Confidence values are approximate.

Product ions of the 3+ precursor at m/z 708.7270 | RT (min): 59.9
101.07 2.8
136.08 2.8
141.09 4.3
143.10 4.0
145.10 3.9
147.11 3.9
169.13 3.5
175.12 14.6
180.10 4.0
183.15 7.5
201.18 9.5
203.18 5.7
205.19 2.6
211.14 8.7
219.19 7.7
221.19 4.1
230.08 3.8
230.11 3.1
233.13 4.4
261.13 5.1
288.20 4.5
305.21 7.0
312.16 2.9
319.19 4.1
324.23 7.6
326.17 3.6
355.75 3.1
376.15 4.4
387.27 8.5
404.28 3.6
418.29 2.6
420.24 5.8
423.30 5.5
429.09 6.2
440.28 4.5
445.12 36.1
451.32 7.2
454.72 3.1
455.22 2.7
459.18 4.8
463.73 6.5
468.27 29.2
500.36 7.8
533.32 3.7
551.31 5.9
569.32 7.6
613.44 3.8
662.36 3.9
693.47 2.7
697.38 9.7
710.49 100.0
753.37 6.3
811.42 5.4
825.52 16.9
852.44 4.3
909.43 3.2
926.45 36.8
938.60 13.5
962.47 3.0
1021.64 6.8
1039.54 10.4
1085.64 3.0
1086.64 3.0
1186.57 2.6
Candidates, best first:
#1 (+304.21)-YTQNDLM(+15.99)IDPLIVLR (confidence 99%)
Mods: an iTRAQ 8-plex tag on the N-terminus and oxidation on M7; Precursor mass error: -0.5 ppm; Explained intensity: 71%; Backbone bonds with an ion: 14 of 14; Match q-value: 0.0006; Precursor neutral mass: 2123.159 Da
Peak labels: 175.12 y1, 288.20 y2, 387.27 y3, 500.36 y4, 613.44 y5, 710.49 y6, 355.75 y6++, 825.52 y7, 938.60 y8, 1085.64 y9, 468.27 b1, 569.32 b2, 697.38 b3, 811.42 b4, 926.45 b5, 1039.54 b6, 1186.57 b7, 693.47 y6-NH3, 1021.64 y9-CH4SO, 551.31 b2-H2O, 909.43 b5-NH3, 440.28 a1, 183.15 internal PL-CO, 211.14 internal PL, 230.08 internal ND, 230.11 internal TQ, 233.13 internal LM(+15.99)-CO, 261.13 internal LM(+15.99), 324.23 internal PLI, 326.17 internal IDP, 376.15 internal DLM(+15.99), 423.30 internal PLIV, 459.18 internal TQND, 101.07 imm Q, 136.08 imm Y, 305.21 intact tag, 1086.64 y9 isotope

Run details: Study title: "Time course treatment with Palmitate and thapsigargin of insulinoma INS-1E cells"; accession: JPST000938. Sample organism: Rattus rattus. The sample: material: INS-1E insulinoma cells; strain: INS-1E. Enzymatic digestion was performed using trypsin. The peptide ions were fragmented by HCD; the mass spectrometer was LTQ Orbitrap Velos.